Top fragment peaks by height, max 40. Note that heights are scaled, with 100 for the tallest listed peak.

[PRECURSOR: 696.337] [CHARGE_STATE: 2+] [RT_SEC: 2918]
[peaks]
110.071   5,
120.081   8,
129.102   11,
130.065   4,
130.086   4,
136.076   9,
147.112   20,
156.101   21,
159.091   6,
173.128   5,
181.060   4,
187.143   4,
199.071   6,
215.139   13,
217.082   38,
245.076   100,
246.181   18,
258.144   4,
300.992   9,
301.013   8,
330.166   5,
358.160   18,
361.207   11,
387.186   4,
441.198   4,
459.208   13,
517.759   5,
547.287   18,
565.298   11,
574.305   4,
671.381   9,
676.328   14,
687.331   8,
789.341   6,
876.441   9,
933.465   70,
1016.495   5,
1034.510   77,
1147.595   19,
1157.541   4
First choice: DELTGK(+72.02)EWDVK
Confidence: 0.90
Alternatives: -
Explained intensity: 84%; Order taken from the database: D1-E2
Peaks accounted for:
  147.11 y(1)
  246.18 y(2)
  361.21 y(3)
  547.29 y(4)
  676.33 y(5)
  876.44 y(6)
  933.47 y(7)
  1034.51 y(8)
  517.76 y(8)²⁺
  1147.60 y(9)
  574.31 y(9)²⁺
  245.08 b(2)
  358.16 b(3)
  459.21 b(4)
  129.10 y(1)-H2O
  130.09 y(1)-NH3
  1016.50 y(8)-H2O
  565.30 y(9)-H2O²⁺
  441.20 b(4)-H2O
  217.08 a(2)
  330.17 a(3)
  687.33 parent-H2O²⁺
  187.14 internal LT-CO
  215.14 internal LT
  258.14 internal GK(+72.02)
  387.19 internal GK(+72.02)E
  159.09 immonium W

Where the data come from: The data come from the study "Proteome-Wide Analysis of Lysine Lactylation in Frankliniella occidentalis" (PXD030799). The biological source of the sample is Frankliniella sp. BIOUG14947-G11. Protein cleavage by trypsin. Note that the data were acquired on Q Exactive HF with HCD fragmentation.